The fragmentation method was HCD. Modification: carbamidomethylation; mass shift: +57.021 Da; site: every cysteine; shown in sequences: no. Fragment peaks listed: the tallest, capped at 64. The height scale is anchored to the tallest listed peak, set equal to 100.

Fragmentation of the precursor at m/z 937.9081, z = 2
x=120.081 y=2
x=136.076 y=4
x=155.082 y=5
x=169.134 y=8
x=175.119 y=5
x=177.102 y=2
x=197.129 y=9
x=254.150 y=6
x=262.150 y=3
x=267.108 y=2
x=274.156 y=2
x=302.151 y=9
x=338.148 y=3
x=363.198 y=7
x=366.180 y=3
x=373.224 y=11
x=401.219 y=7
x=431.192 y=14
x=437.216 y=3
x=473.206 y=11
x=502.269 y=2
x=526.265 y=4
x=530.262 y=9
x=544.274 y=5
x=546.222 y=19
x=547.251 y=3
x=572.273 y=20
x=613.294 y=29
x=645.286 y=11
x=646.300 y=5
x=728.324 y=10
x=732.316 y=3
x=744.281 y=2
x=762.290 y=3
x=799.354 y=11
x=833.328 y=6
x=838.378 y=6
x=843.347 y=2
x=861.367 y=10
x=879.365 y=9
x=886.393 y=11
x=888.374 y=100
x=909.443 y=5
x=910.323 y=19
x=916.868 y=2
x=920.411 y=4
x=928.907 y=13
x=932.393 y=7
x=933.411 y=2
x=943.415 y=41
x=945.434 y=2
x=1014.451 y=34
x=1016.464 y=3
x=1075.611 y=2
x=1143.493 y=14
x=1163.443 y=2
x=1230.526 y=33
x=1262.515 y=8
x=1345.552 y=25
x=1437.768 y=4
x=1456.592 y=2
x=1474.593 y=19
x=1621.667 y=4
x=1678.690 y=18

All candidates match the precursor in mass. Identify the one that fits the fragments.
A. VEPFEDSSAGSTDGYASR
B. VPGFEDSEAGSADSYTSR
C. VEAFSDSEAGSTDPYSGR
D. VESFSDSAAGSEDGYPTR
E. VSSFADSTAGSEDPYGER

Option B. Matched b and y ions per candidate: 3 for A, 26 for B, 2 for C, 3 for D and 2 for E.

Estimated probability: 0.99
Peak annotations: 175.119 y1 | 262.150 y2 | 363.198 y3 | 526.265 y4 | 613.294 y5 | 728.324 y6 | 799.354 y7 | 886.393 y8 | 943.415 y9 | 1014.451 y10 | 1143.493 y11 | 1230.526 y12 | 1345.552 y13 | 1474.593 y14 | 1621.667 y15 | 1678.690 y16 | 888.374 y17(2+) | 197.129 b2 | 254.150 b3 | 401.219 b4 | 530.262 b5 | 645.286 b6 | 732.316 b7 | 861.367 b8 | 932.393 b9 | 1262.515 b13 | 1456.592 y14-H2O | 879.365 y17-H2O(2+) | 843.347 b8-H2O | 169.134 a2 | 373.224 a4 | 502.269 a5 | 928.907 parent-H2O(2+) | 155.082 internal-PG | 302.151 internal-PGF | 431.192 internal-PGFE | 546.222 internal-PGFED | 120.081 imm. F | 136.076 imm. Y